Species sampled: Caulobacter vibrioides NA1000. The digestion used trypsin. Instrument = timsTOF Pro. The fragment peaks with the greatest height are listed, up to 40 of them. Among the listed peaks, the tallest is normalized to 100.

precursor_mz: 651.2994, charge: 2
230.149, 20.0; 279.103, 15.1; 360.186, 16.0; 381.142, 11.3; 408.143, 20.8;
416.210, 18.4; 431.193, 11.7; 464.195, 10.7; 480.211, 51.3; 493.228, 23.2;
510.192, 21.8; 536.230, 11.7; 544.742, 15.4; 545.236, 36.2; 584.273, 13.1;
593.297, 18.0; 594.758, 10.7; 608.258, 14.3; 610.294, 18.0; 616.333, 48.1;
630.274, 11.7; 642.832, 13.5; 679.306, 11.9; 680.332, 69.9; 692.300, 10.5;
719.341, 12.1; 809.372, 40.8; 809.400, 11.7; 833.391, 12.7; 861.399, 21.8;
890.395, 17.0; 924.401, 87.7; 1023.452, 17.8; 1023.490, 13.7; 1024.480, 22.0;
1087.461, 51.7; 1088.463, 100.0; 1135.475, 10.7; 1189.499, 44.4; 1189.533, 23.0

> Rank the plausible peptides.
ITYDESIGEM(+15.99)K [99%]

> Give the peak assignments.
230.149 (y2-CH4SO) | 408.143 (int(YDE)) | 480.211 (y4) | 493.228 (b4) | 593.297 (y5) | 594.758 (y10++) | 616.333 (y6-CH4SO) | 680.332 (y6) | 809.372 (y7) | 861.399 (b8-H2O) | 924.401 (y8) | 1087.461 (y9)

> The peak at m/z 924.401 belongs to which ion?
The ion y8 accounts for m/z 924.401: the last 8 residues (DESIGEMK), charge 1+.